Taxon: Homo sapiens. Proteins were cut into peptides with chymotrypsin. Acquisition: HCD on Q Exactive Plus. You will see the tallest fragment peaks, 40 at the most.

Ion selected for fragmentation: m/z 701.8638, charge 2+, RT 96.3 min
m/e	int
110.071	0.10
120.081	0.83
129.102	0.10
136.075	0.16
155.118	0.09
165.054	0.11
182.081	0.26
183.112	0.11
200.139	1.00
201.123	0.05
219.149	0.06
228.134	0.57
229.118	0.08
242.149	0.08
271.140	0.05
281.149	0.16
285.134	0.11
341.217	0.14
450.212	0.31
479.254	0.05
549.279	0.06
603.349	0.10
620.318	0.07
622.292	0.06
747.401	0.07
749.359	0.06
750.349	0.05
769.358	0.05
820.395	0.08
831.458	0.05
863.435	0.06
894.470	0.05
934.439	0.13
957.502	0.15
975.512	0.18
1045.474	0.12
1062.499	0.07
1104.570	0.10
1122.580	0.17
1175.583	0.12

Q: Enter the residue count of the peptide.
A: 12 residues long.

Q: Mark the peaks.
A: y3 at 450.212, y4 at 549.279, y5 at 620.318, y6 at 749.359, y7 at 820.395, y8 at 934.439, y9 at 1062.499, y10 at 1175.583, b2 at 228.134, b3 at 341.217, y9-NH3 at 1045.474, a2 at 200.139, internal IQ at 242.149, internal HF at 285.134, immonium H at 110.071, immonium F at 120.081

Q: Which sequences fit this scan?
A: NIIQNAEAVHFF, probable
Probable second peptide in the scan: LDFKVVEGSFVY/2 at m/z 701.87, with y1 at 182.081, b2 at 229.118, y2 at 281.149, b5 at 603.349, b7 at 831.458, b9 at 975.512, b10 at 1122.580